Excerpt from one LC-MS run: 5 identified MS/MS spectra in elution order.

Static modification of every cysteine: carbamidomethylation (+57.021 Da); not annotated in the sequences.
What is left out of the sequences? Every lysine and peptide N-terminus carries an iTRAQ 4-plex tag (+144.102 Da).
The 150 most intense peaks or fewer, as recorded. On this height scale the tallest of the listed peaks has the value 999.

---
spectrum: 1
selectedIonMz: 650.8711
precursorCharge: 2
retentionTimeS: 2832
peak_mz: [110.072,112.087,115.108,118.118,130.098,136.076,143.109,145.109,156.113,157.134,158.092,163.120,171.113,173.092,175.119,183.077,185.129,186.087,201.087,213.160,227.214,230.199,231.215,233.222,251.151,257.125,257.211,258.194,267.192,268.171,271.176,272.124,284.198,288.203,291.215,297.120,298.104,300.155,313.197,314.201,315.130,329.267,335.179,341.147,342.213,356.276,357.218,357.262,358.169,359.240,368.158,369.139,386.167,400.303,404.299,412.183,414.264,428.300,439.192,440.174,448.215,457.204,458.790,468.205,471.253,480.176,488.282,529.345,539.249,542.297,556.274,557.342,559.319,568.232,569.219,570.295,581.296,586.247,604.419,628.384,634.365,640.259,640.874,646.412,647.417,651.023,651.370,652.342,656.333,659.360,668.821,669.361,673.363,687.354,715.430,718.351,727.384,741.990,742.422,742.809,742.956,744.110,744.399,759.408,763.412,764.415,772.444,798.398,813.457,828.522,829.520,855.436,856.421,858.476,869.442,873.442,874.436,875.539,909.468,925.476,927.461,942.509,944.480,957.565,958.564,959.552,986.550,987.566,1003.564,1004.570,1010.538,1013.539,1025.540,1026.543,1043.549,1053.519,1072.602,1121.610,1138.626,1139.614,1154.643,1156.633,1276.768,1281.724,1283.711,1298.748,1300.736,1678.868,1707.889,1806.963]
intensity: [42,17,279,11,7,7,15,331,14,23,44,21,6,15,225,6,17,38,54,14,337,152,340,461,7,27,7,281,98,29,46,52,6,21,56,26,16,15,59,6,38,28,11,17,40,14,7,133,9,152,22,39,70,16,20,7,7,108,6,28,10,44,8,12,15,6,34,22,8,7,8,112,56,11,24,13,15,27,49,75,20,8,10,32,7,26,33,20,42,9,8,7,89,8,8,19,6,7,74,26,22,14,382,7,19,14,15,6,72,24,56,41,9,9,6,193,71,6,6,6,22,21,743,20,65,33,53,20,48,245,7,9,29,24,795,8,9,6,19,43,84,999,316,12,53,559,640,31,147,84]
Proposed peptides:
* LVAEANAEAIR, probability 99%
Ions assigned: immonium R-NH3 at 112.09 | reporter ion at 115.11 | tag ion at 145.11 | y(1)-NH3 at 158.09 | y(1) at 175.12 | a(1) at 230.20 | int. ANA at 257.13 | b(1) at 258.19 | y(2)-NH3 at 271.18 | int. AEA at 272.12 | y(2) at 288.20 | int. EAN-H2O at 297.12 | int. VAE at 300.16 | int. EAN at 315.13 | a(2) at 329.27 | y(3)-NH3 at 342.21 | b(2) at 357.26 | y(3) at 359.24 | int. AEAN at 386.17 | a(3) at 400.30 | b(3) at 428.30 | y(4)-NH3 at 471.25 | y(4) at 488.28 | a(4) at 529.35 | y(5)-NH3 at 542.30 | b(4) at 557.34 | y(5) at 559.32 | b(5) at 628.38 | y(6)-NH3 at 656.33 | y(6) at 673.36 | b(6) at 742.42 | y(7) at 744.40 | b(7) at 813.46 | y(8)-H2O at 855.44 | y(8)-NH3 at 856.42 | y(8) at 873.44 | b(8)-NH3 at 925.48 | y(9)-NH3 at 927.46 | b(8) at 942.51 | y(9) at 944.48 | b(9) at 1013.54 | y(10)-H2O at 1025.54 | y(10)-H2O M+1 at 1026.54 | y(10) at 1043.55 | prec at 1300.74

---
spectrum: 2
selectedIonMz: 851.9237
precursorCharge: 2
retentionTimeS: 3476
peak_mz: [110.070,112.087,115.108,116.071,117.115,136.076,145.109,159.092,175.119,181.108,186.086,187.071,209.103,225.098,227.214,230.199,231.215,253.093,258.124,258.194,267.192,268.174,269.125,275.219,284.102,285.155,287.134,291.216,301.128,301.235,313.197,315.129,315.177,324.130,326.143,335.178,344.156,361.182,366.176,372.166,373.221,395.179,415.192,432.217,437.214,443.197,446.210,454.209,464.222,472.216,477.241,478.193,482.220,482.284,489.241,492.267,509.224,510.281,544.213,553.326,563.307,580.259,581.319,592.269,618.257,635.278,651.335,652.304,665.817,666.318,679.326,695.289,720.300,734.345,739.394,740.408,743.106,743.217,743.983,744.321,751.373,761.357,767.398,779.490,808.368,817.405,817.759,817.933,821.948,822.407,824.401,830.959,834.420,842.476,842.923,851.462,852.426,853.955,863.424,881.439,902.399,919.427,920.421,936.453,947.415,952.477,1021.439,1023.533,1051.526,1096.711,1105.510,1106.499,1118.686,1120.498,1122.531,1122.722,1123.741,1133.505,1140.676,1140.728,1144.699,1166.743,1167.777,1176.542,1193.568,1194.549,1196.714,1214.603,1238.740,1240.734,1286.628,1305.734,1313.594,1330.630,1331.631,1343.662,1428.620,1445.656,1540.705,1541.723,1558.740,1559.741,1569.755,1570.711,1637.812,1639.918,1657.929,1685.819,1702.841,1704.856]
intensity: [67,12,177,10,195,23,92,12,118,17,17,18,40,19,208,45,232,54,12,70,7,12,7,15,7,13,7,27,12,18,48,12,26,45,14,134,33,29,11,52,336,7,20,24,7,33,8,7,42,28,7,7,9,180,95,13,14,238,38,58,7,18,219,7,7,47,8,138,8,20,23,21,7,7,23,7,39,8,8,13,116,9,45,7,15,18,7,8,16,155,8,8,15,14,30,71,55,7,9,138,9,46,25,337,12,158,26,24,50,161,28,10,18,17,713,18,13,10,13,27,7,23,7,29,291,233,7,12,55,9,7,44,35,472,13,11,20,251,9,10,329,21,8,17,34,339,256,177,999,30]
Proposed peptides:
* LDHAWNAVYGAGER, probability 99%
Ions assigned: immonium H at 110.07 | immonium R-NH3 at 112.09 | reporter ion at 115.11 | reporter ion at 117.12 | immonium Y at 136.08 | tag ion at 145.11 | immonium W at 159.09 | y(1) at 175.12 | int. HA-CO at 181.11 | int. NA at 186.09 | int. GE at 187.07 | int. HA at 209.10 | int. DH-CO at 225.10 | a(1) at 230.20 | int. DH at 253.09 | int. AW at 258.12 | b(1) at 258.19 | int. NAV at 285.16 | y(2)-NH3 at 287.13 | int. WN at 301.13 | int. GAGE at 315.13 | int. DHA at 324.13 | y(3)-NH3 at 344.16 | y(3) at 361.18 | int. AWN at 372.17 | b(2) at 373.22 | int. HAW at 395.18 | y(4)-NH3 at 415.19 | y(4) at 432.22 | y(5)-NH3 at 472.22 | a(3) at 482.28 | y(5) at 489.24 | b(3)-H2O at 492.27 | int. HAWN at 509.22 | b(3) at 510.28 | b(4)-H2O at 563.31 | b(4) at 581.32 | y(6)-NH3 at 635.28 | y(6) at 652.30 | y(12)++ at 665.82 | y(7)-NH3 at 734.35 | y(7) at 751.37 | b(5) at 767.40 | y(8) at 822.41 | prec-H2O++ at 842.92 | b(6)-H2O at 863.42 | b(6) at 881.44 | y(9)-NH3 at 919.43 | y(9) at 936.45 | b(7) at 952.48 | y(10)-NH3 at 1105.51 | y(10) at 1122.53 | y(11)-NH3 at 1176.54 | y(11) at 1193.57 | b(9) at 1214.60 | y(12)-NH3 at 1313.59 | y(12) at 1330.63 | y(12) M+1 at 1331.63 | y(13)-NH3 at 1428.62 | y(13) at 1445.66 | prec at 1702.84

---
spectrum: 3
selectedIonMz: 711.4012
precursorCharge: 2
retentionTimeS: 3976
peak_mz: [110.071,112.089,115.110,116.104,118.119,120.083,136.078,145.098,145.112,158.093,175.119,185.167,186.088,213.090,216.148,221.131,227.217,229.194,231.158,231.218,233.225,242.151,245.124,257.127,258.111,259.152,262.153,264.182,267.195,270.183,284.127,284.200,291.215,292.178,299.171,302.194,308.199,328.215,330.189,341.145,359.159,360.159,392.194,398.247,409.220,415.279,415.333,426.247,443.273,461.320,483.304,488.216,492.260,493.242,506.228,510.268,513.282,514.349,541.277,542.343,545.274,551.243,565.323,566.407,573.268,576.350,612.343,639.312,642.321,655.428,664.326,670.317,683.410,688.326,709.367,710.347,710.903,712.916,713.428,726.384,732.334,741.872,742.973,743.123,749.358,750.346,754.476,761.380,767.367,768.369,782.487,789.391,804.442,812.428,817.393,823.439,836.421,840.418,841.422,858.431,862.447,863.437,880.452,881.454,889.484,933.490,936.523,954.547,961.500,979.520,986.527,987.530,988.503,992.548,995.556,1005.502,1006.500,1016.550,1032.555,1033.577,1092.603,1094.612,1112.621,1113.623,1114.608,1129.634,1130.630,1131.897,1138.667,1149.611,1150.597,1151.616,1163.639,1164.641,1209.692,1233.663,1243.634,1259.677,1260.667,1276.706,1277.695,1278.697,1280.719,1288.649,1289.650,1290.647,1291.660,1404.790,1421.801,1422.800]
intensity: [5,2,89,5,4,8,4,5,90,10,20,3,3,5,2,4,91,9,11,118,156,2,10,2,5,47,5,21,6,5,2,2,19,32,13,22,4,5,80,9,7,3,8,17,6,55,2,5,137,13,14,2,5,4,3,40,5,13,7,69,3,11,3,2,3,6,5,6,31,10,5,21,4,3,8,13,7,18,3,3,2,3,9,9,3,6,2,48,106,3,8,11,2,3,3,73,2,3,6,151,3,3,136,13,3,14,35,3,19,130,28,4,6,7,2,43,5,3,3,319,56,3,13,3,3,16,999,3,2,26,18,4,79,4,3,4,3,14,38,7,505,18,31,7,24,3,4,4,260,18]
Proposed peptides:
* NALVIGAETFSR, probability 90%
Ions assigned: reporter ion at 115.11 | reporter ion at 116.10 | immonium F at 120.08 | y(1)-NH3 at 158.09 | y(1) at 175.12 | a(1) at 231.16 | int. IGA at 242.15 | y(2)-NH3 at 245.12 | b(1) at 259.15 | y(2) at 262.15 | int. VIG at 270.18 | a(2) at 302.19 | b(2) at 330.19 | int. GAET at 359.16 | int. GAET M+1 at 360.16 | y(3)-NH3 at 392.19 | y(3) at 409.22 | a(3) at 415.28 | b(3)-NH3 at 426.25 | b(3) at 443.27 | y(4)-H2O at 492.26 | y(4)-NH3 at 493.24 | y(4) at 510.27 | a(4) at 514.35 | b(4) at 542.34 | y(5) at 639.31 | b(5) at 655.43 | y(7)-H2O at 749.36 | y(7)-NH3 at 750.35 | y(7) at 767.37 | y(7) M+1 at 768.37 | y(8)-H2O at 862.45 | y(8) at 880.45 | y(8) M+1 at 881.45 | y(9) at 979.52 | b(9)-H2O at 995.56 | y(10) at 1092.60 | y(11) at 1163.64 | y(11) M+1 at 1164.64

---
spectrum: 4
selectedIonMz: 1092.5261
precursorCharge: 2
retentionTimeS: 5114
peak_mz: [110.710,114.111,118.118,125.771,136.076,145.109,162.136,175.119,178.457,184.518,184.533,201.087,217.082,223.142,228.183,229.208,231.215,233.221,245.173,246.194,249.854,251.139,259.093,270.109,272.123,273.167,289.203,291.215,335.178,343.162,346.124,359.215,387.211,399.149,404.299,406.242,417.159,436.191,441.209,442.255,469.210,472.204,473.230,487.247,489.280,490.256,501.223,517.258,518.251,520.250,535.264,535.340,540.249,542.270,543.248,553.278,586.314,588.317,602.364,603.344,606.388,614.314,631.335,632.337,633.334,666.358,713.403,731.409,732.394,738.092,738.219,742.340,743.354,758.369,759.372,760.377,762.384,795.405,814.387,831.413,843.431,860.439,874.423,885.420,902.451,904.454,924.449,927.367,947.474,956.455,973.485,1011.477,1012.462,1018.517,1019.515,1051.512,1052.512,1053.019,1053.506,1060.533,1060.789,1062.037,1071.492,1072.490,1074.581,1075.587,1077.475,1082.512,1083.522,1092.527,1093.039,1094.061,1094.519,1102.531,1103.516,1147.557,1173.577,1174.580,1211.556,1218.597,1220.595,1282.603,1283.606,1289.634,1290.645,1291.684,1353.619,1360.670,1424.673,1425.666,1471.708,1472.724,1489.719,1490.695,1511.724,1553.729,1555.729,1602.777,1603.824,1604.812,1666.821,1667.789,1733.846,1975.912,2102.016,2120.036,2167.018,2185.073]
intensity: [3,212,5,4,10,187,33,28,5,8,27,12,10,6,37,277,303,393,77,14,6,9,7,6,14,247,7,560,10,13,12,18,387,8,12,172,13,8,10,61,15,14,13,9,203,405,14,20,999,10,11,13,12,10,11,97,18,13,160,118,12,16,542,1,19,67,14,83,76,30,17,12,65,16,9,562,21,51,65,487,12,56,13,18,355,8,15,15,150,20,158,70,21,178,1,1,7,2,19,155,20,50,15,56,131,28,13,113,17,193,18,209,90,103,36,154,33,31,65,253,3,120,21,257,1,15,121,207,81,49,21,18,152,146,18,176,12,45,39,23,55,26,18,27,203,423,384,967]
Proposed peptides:
* QNMIEAAAEASEELM[+15.9949]DK, probability 99%
Ions assigned: reporter ion at 114.11 | tag ion at 145.11 | int. EA at 201.09 | int. SE at 217.08 | a(1) at 245.17 | int. EE at 259.09 | int. EAA at 272.12 | b(1) at 273.17 | y(1) at 291.22 | int. EAAA at 343.16 | int. SEE at 346.12 | a(2) at 359.22 | b(2) at 387.21 | y(2) at 406.24 | int. EASE at 417.16 | y(3)-CH4SO at 489.28 | a(3) at 490.26 | b(3)-NH3 at 501.22 | b(3) at 518.25 | y(3)-H2O at 535.26 | y(3) at 553.28 | y(4)-CH4SO at 602.36 | a(4) at 603.34 | b(4)-NH3 at 614.31 | b(4) at 631.34 | b(4) M+1 at 632.34 | y(4) at 666.36 | y(5)-CH4SO at 731.41 | b(5)-NH3 at 743.35 | b(5) at 760.38 | y(5) at 795.41 | b(6)-NH3 at 814.39 | b(6) at 831.41 | b(7)-NH3 at 885.42 | b(7) at 902.45 | y(6) at 924.45 | y(7)-CH4SO at 947.47 | y(16)++ at 956.46 | b(8) at 973.49 | y(7) at 1011.48 | y(8)-CH4SO at 1018.52 | y(8)-CH4SO M+1 at 1019.52 | y(8) at 1082.51 | y(8) M+1 at 1083.52 | prec++ at 1092.53 | b(9) at 1102.53 | y(9)-CH4SO at 1147.56 | b(10) at 1173.58 | b(10) M+1 at 1174.58 | y(9) at 1211.56 | y(10)-CH4SO at 1218.60 | y(10) at 1282.60 | y(10) M+1 at 1283.61 | y(11)-CH4SO at 1289.63 | y(11)-CH4SO M+1 at 1290.65 | y(11) at 1353.62 | y(12)-CH4SO at 1360.67 | y(12) at 1424.67 | y(12) M+1 at 1425.67 | y(13)-CH4SO at 1489.72 | y(13) at 1553.73 | y(15)-CH4SO at 1733.85

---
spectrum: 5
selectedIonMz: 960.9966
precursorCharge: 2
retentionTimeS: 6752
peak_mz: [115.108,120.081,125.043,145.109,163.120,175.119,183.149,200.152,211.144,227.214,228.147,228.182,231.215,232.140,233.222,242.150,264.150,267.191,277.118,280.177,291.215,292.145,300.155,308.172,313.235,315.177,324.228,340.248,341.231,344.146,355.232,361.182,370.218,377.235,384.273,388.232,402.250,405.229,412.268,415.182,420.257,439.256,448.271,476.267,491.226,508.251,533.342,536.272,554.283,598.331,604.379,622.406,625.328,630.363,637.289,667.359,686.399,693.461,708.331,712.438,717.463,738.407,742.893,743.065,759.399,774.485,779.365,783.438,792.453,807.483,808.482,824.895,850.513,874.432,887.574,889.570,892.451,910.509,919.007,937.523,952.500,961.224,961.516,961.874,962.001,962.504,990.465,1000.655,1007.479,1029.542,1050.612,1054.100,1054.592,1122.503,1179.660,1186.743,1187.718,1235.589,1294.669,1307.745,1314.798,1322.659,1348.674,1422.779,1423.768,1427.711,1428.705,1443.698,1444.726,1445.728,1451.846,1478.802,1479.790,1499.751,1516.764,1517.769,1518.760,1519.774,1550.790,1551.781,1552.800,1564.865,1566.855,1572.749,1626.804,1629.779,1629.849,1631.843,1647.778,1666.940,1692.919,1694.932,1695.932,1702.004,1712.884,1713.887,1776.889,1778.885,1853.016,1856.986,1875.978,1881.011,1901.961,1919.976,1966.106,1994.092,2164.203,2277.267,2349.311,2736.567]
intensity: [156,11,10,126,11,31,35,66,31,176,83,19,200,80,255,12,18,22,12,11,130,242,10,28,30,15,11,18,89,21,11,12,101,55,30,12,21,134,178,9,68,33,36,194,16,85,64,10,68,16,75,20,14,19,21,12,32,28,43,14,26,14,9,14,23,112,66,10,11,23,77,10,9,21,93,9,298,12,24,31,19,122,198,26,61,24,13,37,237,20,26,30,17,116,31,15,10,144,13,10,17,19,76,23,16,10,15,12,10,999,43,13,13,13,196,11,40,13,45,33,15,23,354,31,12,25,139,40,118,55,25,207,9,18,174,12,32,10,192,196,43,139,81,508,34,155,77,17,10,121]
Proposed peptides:
* M[+15.9949]IAPILDDIAAEFEGR, probability 99%
Ions assigned: reporter ion at 115.11 | immonium F at 120.08 | tag ion at 145.11 | y(1) at 175.12 | y(2) at 232.14 | a(1) at 264.15 | b(1) at 292.15 | int. DIA at 300.16 | int. PIL at 324.23 | b(2)-CH4SO at 341.23 | int. LDD at 344.15 | y(3) at 361.18 | a(2) at 377.24 | b(2) at 405.23 | b(3)-CH4SO at 412.27 | int. DDIA at 415.18 | int. PILD at 439.26 | a(3) at 448.27 | b(3) at 476.27 | y(4)-NH3 at 491.23 | y(4) at 508.25 | int. PILDD at 554.28 | b(5)-CH4SO at 622.41 | y(5) at 637.29 | b(5) at 686.40 | y(6) at 708.33 | y(7) at 779.37 | b(7)-CH4SO at 850.51 | y(8) at 892.45 | y(9) at 1007.48 | b(8) at 1029.54 | y(10) at 1122.50 | y(11) at 1235.59 | y(12) at 1348.67 | y(13)-H2O at 1427.71 | y(13)-NH3 at 1428.71 | y(13) at 1445.73 | y(14)-NH3 at 1499.75 | y(14) at 1516.76 | y(14) M+1 at 1517.77 | y(15) at 1629.85
Likely interfering peptide: YLKDELEKDQWLLGLALEK [z=3] - y(1) at 291.22 | y(2) at 420.26 | y(3) at 533.34 | y(4) at 604.38 | y(5) at 717.46 | y(6) at 774.49 | b(4) at 808.48 | y(7) at 887.57 | b(5) at 937.52 | y(8) at 1000.66 | b(6) at 1050.61 | y(10) at 1314.80 | b(8) at 1451.85 | b(10) at 1694.93 | y(12) at 1702.00 | b(11) at 1881.01 | b(12) at 1994.09 | b(14) at 2164.20

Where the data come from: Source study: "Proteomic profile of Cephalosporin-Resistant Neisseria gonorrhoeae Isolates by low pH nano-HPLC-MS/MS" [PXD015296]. This one is from Neisseria gonorrhoeae. The study compares the whole-cell proteomes of three extended-spectrum cephalosporin-resistant Neisseria gonorrhoeae clinical isolates with the susceptible reference strain ATCC 49226 to explore resistance mechanisms. All four strains were labelled with iTRAQ 4plex, mixed, and fractionated by high-pH reversed-phase chromatography before low-pH nano-LC-MS/MS. Conditions of this sample: material: cells; medium: GC agar; time: 20 h growth; extract: whole-cell lysate, tryptic peptides; itraq channels: reference strain ATCC 49226 (114) and three cephalosporin-resistant clinical isolates (115, 116, 117). Peptides were generated by digestion with trypsin. Data acquired on Q Exactive.